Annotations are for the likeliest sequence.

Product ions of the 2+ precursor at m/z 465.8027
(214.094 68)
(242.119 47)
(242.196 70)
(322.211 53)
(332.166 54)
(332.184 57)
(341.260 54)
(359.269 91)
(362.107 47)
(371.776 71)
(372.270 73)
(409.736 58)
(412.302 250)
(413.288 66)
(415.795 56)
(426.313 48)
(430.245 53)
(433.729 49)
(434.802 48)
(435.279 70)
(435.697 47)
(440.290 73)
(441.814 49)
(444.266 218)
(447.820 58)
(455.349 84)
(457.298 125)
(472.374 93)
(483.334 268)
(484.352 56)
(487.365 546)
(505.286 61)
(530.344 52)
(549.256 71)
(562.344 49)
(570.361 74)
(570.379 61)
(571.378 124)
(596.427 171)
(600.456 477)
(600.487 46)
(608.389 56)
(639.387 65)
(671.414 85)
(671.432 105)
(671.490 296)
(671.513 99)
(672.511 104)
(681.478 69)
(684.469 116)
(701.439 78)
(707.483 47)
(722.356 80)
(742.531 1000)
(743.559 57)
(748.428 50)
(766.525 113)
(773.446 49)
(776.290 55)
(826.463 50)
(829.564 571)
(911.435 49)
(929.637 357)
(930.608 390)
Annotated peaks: 359.269 (y3); 487.365 (y4); 600.456 (y5); 671.490 (y6); 742.531 (y7); 829.564 (y8); 671.414 (b7); 341.260 (y3-H2O); 242.119 (b3-H2O); 457.298 (parent-NH3++); 930.608 (parent)
Ranking:
  TSAAIKVLK, probability 99%
Elemental formula: C42H79N11O12
Monoisotopic mass: 929.5910 Da
Mass error: -0.1 ppm
Share of listed intensity explained: 45%
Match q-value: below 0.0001
Neutral mass: 929.591 Da
Order not shown by the fragments: L8-K9

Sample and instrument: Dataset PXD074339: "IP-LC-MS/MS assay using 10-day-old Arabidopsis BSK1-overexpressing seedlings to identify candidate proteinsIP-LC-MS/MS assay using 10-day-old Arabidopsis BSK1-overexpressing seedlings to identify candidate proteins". Sample source (organism): Arabidopsis thaliana. enzyme=trypsin. How were the spectra acquired? On timsTOF Pro, using CID.